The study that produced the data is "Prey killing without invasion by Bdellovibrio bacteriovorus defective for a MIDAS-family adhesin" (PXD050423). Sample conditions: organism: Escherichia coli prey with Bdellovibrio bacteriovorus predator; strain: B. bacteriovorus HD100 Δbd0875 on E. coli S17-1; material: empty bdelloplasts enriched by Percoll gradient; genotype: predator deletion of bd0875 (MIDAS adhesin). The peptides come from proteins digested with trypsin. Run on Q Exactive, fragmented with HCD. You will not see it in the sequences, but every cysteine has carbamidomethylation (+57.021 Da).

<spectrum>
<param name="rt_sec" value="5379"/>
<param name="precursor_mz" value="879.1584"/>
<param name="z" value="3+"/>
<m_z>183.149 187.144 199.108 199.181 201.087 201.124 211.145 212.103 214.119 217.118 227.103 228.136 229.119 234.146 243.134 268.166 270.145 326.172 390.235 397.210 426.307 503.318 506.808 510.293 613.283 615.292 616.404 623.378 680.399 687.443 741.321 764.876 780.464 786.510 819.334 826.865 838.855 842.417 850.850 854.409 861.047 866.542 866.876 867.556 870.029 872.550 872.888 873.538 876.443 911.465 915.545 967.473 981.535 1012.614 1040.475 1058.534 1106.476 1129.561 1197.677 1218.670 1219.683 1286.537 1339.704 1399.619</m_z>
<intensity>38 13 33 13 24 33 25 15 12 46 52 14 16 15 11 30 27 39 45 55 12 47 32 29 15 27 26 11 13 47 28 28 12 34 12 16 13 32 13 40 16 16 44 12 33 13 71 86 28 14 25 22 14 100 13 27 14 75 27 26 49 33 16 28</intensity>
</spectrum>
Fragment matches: {"234.15": "y(2) +SK", "390.24": "y(4) +GV", "503.32": "y(5) +L", "616.40": "y(6) +I", "687.44": "y(7) +A", "786.51": "y(8) +V", "915.55": "y(9) +E", "1012.61": "y(10) +P", "506.81": "y(10)++", "1197.68": "y(12) +NA", "911.47": "b(10)", "1058.53": "b(11) +F", "1129.56": "b(12) +A", "1339.70": "b(14) +PI", "217.12": "y(2)-NH3", "780.46": "y(16)-H2O++", "270.15": "b(3)-H2O", "228.14": "int. IGG", "326.17": "int. PEV", "397.21": "int. APEV", "510.29": "int. PEVAI", "623.38": "int. PEVAIL"}
Top hit: SSIGGLGTTHFAPIVNAPEVAILGVSK
Est. probability: 99%
Other possibilities: none found
Molecular formula: C119H195N31O36 | Error: +5.8 ppm | Residues the ladder does not order: S1-H10, P13-I14, N16-A17, G24-V25, S26-K27